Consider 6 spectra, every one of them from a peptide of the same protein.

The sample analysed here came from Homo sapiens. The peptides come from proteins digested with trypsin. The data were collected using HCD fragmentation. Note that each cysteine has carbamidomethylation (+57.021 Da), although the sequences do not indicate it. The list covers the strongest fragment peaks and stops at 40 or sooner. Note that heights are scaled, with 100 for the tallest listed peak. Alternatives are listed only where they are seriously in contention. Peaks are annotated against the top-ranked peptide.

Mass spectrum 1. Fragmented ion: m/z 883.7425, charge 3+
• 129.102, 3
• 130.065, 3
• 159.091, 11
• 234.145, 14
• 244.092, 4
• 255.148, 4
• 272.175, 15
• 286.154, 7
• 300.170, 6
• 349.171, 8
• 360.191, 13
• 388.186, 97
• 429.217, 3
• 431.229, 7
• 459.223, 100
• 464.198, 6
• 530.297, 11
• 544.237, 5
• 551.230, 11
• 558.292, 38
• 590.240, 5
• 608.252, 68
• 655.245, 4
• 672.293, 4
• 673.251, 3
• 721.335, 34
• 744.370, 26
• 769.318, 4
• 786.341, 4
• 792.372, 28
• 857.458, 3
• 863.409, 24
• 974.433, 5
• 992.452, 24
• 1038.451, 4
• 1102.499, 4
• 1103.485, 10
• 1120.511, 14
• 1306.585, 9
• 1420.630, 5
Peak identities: y2 at 234.145 | y3 at 349.171 | y4 at 464.198 | y5 at 551.230 | y6 at 608.252 | y7 at 721.335 | y8 at 792.372 | y9 at 863.409 | y10 at 992.452 | y11 at 1120.511 | y12 at 1306.585 | y13 at 1420.630 | b3 at 388.186 | b4 at 459.223 | b5 at 558.292 | b6 at 744.370 | b7 at 857.458 | y1-18 at 129.102 | y6-18 at 590.240 | y10-18 at 974.433 | y11-18 at 1102.499 | y11-17 at 1103.485 | a3 at 360.191 | a4 at 431.229 | a5 at 530.297 | int(DQ) at 244.092 | int(WI-28) at 272.175 | int(VW) at 286.154 | int(WI) at 300.170 | int(WIED) at 544.237 | imm W at 159.091
Assignment: [-17.0265]-QYLAVWIEDQNWQEAALGSDDSK (confident, 99%)

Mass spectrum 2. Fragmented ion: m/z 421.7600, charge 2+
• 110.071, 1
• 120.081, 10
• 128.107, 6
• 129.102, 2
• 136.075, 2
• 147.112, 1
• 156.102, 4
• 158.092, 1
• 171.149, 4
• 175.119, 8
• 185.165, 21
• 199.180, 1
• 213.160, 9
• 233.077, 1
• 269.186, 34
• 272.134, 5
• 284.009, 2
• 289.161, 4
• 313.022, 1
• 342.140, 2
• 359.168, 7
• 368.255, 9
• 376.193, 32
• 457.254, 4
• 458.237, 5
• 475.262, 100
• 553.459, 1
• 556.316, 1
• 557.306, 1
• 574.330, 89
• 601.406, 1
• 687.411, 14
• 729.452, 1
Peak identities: y1 at 175.119 | y2 at 289.161 | y3 at 376.193 | y4 at 475.262 | y5 at 574.330 | y6 at 687.411 | b1 at 156.102 | b2 at 269.186 | b3 at 368.255 | y1-17 at 158.092 | y2-17 at 272.134 | y3-17 at 359.168 | y4-18 at 457.254 | y4-17 at 458.237 | y5-18 at 556.316 | y5-17 at 557.306 | a1 at 128.107 | int(IV-28) at 185.165 | int(IV) at 213.160
Assignment: [+42.0106]-LIVVSNR (confident, 99%)

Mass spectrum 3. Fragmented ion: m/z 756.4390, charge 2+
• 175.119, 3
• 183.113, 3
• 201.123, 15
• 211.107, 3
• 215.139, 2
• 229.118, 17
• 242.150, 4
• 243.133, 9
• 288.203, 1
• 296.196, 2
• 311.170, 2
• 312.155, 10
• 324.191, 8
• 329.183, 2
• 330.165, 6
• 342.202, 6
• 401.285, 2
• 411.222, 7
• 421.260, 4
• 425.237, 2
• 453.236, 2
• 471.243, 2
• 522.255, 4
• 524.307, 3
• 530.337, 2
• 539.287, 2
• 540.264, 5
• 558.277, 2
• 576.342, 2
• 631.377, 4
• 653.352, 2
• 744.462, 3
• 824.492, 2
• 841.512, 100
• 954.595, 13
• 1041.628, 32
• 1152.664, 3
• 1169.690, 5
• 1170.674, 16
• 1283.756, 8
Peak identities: y1 at 175.119 | y2 at 288.203 | y3 at 401.285 | y5 at 631.377 | y6 at 744.462 | y7 at 841.512 | y7^2 at 421.260 | y8 at 954.595 | y9 at 1041.628 | y10 at 1170.674 | y11 at 1283.756 | b2 at 229.118 | b3 at 342.202 | b4 at 471.243 | b5 at 558.277 | y7-17 at 824.492 | y10-18 at 1152.664 | b2-18 at 211.107 | b3-18 at 324.191 | b4-18 at 453.236 | b5-18 at 540.264 | b6-18 at 653.352 | a2 at 201.123 | int(LT) at 215.139 | int(LQ[+0.9840]) at 243.133 | int(LQ[+0.9840]S-18) at 312.155 | int(LQ[+0.9840]S) at 330.165
Assignment: EVLQ[+0.9840]SLPLTEIIR (confident, 99%)

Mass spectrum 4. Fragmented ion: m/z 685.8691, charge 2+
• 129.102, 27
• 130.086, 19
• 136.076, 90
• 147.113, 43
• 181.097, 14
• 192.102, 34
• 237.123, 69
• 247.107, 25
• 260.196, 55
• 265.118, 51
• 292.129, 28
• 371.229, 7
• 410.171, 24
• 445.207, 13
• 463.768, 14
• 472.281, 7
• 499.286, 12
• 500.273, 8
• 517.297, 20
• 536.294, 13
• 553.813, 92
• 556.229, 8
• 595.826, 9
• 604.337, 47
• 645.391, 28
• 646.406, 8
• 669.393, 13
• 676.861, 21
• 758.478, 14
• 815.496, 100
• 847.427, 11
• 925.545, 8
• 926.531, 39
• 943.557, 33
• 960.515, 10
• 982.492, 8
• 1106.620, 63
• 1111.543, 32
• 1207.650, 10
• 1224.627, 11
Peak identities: y1 at 147.113 | y2 at 260.196 | y4 at 517.297 | y5 at 645.391 | y6 at 758.478 | y7 at 815.496 | y8 at 943.557 | y8^2 at 472.281 | y9 at 1106.620 | y9^2 at 553.813 | y10^2 at 604.337 | b2 at 265.118 | b8 at 982.492 | b9 at 1111.543 | b10 at 1224.627 | y1-18 at 129.102 | y1-17 at 130.086 | y3-18 at 371.229 | y4-18 at 499.286 | y4-17 at 500.273 | y8-18 at 925.545 | y8-17 at 926.531 | y8-17^2 at 463.768 | y10-17^2 at 595.826 | b2-18 at 247.107 | b3-18 at 410.171 | a2 at 237.123 | p-18^2 at 676.861 | int(YQ) at 292.129 | imm Y at 136.076
Assignment: YTYQGLKQELK (confident, 99%)

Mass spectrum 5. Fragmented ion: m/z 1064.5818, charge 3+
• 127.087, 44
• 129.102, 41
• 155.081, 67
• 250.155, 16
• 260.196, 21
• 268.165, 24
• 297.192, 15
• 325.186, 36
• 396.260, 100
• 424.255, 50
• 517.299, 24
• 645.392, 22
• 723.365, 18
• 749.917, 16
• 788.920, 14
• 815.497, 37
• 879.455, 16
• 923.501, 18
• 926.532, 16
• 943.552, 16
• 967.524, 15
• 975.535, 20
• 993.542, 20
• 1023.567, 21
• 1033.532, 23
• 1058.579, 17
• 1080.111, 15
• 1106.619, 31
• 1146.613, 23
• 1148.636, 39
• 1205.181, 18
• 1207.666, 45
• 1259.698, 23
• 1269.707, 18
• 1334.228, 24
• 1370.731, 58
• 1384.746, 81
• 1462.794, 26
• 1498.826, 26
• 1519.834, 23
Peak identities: y2 at 260.196 | y4 at 517.299 | y5 at 645.392 | y7 at 815.497 | y8 at 943.552 | y9 at 1106.619 | y10 at 1207.666 | y11 at 1370.731 | y12 at 1498.826 | y12^2 at 749.917 | y15^2 at 923.501 | y17^2 at 1023.567 | y18^2 at 1080.111 | y19^2 at 1148.636 | y20^2 at 1205.181 | y21^2 at 1269.707 | y22^2 at 1334.228 | y23^2 at 1384.746 | y25^2 at 1462.794 | y25^3 at 975.535 | b2 at 155.081 | b3 at 268.165 | b4 at 325.186 | b5 at 424.255 | b10 at 1033.532 | b11 at 1146.613 | b12 at 1259.698 | y1-18 at 129.102 | y8-17 at 926.532 | b3-18 at 250.155 | b15-18^2 at 788.920 | a2 at 127.087 | a4 at 297.192 | a5 at 396.260 | p-18^3 at 1058.579
Assignment: GPLGVTEELHIISFTVKYTYQGLKQELK (confident, 99%)

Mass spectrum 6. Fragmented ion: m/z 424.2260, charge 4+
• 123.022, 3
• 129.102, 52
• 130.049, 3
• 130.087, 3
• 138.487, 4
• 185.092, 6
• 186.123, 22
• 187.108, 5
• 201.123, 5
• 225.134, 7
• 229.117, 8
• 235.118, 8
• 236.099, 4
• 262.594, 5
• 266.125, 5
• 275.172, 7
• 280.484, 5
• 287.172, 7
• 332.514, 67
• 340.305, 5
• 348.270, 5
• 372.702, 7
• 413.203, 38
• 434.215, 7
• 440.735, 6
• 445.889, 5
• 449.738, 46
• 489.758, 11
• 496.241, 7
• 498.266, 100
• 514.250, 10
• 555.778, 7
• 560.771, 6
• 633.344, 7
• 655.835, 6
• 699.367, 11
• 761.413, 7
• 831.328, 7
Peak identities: y2 at 275.172 | y5 at 633.344 | y6 at 761.413 | y7^2 at 449.738 | y8^2 at 498.266 | y8^3 at 332.514 | y9^2 at 555.778 | y11^2 at 655.835 | b2 at 186.123 | b3 at 287.172 | b7 at 699.367 | y1-18 at 129.102 | y1-17 at 130.087 | y6-17^2 at 372.702 | y7-18^2 at 440.735 | y8-17^2 at 489.758 | int(PS) at 185.092 | int(SL) at 201.123 | int(LD) at 229.117 | int(PH) at 235.118 | int(HQ) at 266.125 | int(PSLD) at 413.203
Assignment: GKTPSLDPHQTKEQK (confident, 99%)

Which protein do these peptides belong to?
Signal transducer and activator of transcription 2 (STAT2, P52630).

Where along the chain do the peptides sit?
QYLAVWIEDQNWQEAALGSDDSK (33-55), GKTPSLDPHQTKEQK (183-197), GPLGVTEELHIISFTVKYTYQGLKQELK (420-447), YTYQGLKQELK (437-447), EVLQSLPLTEIIR (634-646), LIVVSNR (695-701).

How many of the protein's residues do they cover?
86 of 851 amino acid residues (10%).